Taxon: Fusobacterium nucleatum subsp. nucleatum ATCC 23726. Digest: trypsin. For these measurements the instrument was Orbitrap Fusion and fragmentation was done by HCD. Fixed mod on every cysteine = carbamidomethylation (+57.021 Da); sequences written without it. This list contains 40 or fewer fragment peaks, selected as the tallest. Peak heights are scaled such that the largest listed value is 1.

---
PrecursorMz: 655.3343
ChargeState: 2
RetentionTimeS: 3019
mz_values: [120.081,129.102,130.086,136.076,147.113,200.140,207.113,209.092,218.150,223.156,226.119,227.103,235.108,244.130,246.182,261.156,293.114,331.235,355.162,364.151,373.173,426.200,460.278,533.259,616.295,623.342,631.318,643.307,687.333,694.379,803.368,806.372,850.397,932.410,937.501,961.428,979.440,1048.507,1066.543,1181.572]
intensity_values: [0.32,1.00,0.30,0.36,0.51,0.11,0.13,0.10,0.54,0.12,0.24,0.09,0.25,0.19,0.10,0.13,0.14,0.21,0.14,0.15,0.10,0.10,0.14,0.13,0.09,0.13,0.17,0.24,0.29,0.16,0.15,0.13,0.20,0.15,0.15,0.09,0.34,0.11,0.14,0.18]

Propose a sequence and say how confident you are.
* KDEGSVAYEIAK - very strong, 99%

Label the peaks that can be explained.
129.102 = y1-H2O, 218.150 = y2, 147.113 = y1, 136.076 = immonium Y, 979.440 = b9, 130.086 = y1-NH3, 687.333 = b7, 235.108 = internal AY, 226.119 = b2-H2O, 331.235 = y3, 850.397 = b8, 244.130 = b2, 1181.572 = y11, 694.379 = y6, 364.151 = internal AYE, 937.501 = y9, 355.162 = b3-H2O, 460.278 = y4, 1066.543 = y10, 293.114 = internal YE, 623.342 = y5, 207.113 = internal AY-CO, 200.140 = y2-H2O, 373.173 = b3, 961.428 = b9-H2O, 616.295 = b6, 227.103 = b2-NH3

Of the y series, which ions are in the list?
y1, y2, y3, y4, y5, y6, y9, y10 and y11.

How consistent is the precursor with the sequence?
Calculated m/z 655.3353 implies an error of -1.6 ppm.

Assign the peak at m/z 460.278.
The peak at m/z 460.278 is y4: the last 4 residues (EIAK), charge 1+.